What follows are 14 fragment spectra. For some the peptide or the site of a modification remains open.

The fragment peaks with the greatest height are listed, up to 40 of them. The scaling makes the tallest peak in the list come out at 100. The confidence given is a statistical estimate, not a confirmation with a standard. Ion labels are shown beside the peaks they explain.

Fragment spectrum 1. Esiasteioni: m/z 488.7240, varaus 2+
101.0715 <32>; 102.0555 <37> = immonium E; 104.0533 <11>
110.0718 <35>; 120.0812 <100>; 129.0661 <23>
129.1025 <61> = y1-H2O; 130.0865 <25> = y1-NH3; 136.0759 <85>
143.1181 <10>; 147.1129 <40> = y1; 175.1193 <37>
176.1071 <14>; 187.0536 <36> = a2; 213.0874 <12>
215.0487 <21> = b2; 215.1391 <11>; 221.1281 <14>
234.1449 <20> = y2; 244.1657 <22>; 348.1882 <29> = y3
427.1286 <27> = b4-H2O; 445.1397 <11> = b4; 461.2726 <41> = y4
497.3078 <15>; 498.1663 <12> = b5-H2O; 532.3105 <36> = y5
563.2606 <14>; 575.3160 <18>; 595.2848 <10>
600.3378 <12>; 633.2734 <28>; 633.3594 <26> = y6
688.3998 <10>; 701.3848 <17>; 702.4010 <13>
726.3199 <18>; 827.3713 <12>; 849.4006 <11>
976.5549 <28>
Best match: C[+39.9949]AETALNSK
How sure: moderate, 75%
Neutral mass: 975.433 Da

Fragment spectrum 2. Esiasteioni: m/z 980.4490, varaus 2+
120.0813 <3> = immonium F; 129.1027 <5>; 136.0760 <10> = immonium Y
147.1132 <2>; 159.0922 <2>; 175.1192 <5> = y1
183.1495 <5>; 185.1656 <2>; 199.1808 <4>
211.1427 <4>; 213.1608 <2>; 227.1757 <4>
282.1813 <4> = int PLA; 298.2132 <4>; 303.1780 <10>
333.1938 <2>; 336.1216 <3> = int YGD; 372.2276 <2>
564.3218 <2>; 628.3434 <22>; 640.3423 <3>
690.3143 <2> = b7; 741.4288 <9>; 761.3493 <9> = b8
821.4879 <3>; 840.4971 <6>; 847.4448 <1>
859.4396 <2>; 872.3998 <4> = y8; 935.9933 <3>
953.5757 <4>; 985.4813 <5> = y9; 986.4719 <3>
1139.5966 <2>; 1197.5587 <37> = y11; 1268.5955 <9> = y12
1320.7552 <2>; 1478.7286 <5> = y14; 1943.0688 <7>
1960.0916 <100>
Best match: GSYGDPLAPDLGSSMFSTR selected as M+2
How sure: strong, 90%
Neutral mass: 1958.883 Da (M+2 peak)

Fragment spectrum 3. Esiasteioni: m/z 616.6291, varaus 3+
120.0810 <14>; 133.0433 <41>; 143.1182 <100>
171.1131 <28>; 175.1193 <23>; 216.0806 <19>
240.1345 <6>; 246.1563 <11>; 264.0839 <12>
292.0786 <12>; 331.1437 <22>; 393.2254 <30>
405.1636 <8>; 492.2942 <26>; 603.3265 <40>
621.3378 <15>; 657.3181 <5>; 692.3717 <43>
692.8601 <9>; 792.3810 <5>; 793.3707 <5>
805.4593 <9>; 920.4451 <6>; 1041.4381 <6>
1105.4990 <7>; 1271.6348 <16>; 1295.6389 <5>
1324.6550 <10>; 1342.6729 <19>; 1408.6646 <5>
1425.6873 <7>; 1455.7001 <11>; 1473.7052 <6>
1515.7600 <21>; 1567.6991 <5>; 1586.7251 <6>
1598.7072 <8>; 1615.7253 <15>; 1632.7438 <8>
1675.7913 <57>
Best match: none found
Neutral mass: 1846.865 Da

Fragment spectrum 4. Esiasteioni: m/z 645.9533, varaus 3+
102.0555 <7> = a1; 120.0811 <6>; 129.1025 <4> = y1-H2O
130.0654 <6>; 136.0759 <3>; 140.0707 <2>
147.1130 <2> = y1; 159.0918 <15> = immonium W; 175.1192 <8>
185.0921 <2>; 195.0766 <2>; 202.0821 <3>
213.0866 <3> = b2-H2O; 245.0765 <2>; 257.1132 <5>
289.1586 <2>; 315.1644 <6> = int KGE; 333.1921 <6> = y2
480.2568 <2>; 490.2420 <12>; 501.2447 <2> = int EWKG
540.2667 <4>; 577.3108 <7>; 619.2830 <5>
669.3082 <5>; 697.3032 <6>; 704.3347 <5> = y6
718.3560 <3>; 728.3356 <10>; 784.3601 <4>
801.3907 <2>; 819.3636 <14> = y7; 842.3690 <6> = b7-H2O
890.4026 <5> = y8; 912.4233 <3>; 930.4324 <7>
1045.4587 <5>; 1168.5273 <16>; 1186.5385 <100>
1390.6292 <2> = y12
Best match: ETEWKGEWAN[+0.9840]GNAEWK
How sure: strong, 90%
Error: -2.8 ppm
Neutral mass: 1934.838 Da

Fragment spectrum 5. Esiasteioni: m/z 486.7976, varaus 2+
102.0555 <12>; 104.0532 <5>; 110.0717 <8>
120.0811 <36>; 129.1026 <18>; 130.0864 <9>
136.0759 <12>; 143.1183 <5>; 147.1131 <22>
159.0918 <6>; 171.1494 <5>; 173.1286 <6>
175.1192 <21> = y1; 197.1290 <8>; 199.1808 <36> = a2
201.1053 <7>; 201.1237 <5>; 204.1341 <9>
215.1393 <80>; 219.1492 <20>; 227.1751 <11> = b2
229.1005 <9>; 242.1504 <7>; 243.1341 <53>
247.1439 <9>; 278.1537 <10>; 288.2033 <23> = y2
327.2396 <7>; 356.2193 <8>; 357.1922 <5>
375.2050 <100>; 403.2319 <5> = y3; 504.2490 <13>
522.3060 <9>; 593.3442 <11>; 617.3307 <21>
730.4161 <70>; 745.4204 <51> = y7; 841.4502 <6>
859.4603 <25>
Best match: IISALADLR selected as M+1
How sure: strong, 95%
Neutral mass: 971.581 Da (M+1 peak)

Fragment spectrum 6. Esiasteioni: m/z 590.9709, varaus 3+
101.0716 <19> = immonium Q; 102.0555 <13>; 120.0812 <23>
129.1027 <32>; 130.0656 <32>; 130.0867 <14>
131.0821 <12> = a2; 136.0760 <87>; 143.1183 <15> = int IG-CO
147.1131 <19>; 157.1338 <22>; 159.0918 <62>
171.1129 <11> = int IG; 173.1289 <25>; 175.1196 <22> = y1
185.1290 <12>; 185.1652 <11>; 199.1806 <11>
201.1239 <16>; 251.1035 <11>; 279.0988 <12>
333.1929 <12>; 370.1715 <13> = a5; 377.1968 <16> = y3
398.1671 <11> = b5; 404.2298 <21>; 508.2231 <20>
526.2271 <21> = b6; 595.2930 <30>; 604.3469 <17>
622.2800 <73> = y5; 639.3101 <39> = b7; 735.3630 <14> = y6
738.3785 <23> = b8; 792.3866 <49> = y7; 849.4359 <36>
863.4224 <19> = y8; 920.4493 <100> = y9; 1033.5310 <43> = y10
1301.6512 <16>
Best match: TGD[-18.0106]AAQIVIGAGINMAMR
How sure: moderate, 65%
Other candidates: T[-18.0106]GDAAQIVIGAGINMAMR (very weak, 20%)
Neutral mass: 1769.891 Da

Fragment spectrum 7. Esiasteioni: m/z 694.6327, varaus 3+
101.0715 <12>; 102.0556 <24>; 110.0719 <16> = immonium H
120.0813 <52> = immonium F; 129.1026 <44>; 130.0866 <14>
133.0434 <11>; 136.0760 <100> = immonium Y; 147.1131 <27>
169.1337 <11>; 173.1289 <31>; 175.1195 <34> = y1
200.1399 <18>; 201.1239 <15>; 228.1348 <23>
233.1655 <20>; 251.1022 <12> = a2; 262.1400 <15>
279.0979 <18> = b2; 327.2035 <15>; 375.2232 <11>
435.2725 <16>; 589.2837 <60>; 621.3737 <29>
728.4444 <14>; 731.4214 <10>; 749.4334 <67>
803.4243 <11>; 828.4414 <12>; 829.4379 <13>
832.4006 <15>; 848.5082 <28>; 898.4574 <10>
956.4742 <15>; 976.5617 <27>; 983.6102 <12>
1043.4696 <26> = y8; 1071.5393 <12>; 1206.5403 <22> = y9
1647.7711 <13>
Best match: YDANTYFYGYSNFYHR selected as M+1
How sure: moderate, 70%
Neutral mass: 2080.876 Da (M+1 peak)

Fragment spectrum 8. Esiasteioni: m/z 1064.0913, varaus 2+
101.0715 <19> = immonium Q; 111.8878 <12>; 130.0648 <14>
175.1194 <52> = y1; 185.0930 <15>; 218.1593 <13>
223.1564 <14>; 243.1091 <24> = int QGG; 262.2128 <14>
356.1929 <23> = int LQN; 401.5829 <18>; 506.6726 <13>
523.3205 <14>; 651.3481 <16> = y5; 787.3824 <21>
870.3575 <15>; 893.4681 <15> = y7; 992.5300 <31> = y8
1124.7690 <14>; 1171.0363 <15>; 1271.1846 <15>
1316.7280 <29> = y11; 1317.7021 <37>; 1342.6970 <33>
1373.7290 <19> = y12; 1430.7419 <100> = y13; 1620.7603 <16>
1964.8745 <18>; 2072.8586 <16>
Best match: VLQNLQGGPNIVELYDVVR selected as M+1
How sure: strong, 90%
Neutral mass: 2126.168 Da (M+1 peak)

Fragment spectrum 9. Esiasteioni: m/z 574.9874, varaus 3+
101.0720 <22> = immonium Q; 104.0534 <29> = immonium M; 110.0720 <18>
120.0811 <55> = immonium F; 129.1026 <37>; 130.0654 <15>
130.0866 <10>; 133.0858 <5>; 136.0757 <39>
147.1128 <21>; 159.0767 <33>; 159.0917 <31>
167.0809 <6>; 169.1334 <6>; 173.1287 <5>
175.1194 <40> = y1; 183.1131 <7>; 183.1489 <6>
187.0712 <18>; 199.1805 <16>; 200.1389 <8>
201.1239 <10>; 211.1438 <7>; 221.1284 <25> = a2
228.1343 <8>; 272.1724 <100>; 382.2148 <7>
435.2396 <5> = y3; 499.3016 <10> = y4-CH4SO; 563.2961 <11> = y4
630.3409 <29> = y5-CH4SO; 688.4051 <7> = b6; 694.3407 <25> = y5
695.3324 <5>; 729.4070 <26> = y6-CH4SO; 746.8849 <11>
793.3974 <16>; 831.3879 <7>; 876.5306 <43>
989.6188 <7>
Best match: TFKLPTLQVMQLM[+15.9949]R selected as M+1
How sure: strong, 90%
Neutral mass: 1721.940 Da (M+1 peak)

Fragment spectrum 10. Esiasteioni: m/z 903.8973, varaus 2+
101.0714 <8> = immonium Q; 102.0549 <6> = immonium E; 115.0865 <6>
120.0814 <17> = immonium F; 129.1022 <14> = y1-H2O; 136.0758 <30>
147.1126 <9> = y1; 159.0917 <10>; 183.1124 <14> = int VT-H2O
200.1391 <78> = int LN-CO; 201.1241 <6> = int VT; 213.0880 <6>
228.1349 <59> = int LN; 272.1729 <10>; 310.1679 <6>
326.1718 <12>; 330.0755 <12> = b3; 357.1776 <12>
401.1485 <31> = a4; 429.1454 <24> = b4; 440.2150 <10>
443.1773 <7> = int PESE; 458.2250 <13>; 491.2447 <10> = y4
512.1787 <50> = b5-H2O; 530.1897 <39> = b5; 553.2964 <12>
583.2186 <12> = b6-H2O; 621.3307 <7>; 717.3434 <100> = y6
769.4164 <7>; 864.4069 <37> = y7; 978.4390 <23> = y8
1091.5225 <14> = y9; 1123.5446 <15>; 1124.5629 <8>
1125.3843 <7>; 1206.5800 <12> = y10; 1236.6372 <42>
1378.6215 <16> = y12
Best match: C[+39.9949]ADVTADLNFPESEQK
How sure: moderate, 70%
Neutral mass: 1805.780 Da

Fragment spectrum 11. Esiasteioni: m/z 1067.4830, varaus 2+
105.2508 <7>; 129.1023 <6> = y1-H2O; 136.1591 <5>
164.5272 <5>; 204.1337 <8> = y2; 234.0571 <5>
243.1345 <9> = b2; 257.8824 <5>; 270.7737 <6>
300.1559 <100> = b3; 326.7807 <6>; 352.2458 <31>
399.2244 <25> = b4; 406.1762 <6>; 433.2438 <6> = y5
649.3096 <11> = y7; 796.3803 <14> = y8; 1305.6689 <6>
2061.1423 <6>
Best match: [+27.9949]-TIGVEDDAFNTFFSETGAGK
How sure: very weak, 35%
Neutral mass: 2132.951 Da

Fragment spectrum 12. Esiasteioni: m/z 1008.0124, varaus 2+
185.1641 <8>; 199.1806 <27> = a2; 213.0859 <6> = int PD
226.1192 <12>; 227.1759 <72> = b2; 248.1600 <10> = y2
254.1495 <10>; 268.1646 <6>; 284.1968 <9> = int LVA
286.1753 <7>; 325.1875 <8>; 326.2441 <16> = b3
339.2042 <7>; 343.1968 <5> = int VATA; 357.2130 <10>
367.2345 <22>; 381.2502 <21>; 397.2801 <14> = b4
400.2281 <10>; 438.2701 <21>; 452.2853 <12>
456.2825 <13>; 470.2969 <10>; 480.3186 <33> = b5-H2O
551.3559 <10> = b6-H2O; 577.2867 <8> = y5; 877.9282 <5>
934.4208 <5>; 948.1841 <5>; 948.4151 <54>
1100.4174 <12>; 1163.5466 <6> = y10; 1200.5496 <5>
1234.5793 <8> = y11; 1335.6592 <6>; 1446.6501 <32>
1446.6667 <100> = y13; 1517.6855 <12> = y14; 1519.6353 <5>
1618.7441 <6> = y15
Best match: ILVATAPDATQEDIDDVTK
How sure: very strong, 99%
Error: -0.2 ppm
Neutral mass: 2014.010 Da
Specificity: one end was not made by the enzyme

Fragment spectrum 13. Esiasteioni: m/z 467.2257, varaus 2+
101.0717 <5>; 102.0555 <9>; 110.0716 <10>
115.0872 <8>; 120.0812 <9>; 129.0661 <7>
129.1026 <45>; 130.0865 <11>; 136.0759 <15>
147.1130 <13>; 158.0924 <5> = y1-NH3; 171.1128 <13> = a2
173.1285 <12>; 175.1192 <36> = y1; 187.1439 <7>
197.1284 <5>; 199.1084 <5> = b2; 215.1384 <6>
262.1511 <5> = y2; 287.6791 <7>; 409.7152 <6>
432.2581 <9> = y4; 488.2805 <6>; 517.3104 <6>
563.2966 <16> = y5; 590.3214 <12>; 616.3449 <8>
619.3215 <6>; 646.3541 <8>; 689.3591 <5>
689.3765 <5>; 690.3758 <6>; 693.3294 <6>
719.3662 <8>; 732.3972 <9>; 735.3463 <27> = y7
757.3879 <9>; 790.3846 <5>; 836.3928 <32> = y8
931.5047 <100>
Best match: PTGDMVASR
How sure: very strong, 99%
Error: -1.8 ppm
Neutral mass: 932.437 Da

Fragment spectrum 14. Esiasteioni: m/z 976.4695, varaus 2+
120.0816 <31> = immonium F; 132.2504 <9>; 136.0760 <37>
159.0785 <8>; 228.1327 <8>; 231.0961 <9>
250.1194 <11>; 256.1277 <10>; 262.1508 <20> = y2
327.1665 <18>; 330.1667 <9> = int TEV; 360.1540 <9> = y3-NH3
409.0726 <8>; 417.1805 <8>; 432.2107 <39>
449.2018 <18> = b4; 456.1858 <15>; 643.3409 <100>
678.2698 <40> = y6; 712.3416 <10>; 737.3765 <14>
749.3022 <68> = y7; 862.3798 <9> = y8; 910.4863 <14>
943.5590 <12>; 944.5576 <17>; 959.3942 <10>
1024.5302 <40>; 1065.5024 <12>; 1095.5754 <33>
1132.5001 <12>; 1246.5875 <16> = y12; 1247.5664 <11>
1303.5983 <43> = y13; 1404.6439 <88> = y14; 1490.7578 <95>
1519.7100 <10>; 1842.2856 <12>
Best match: FATEVTGGN[+0.9840]VLIAGDEDSR
How sure: strong, 85%
Error: +3.8 ppm
Neutral mass: 1950.924 Da

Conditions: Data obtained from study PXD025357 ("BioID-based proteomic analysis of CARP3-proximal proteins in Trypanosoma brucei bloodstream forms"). The origin of the sample is Trypanosoma brucei. The proteins were cleaved with trypsin. Measurements were performed with Q Exactive as the instrument. Fragments with a clear isotope pattern were recalculated as singly charged ions.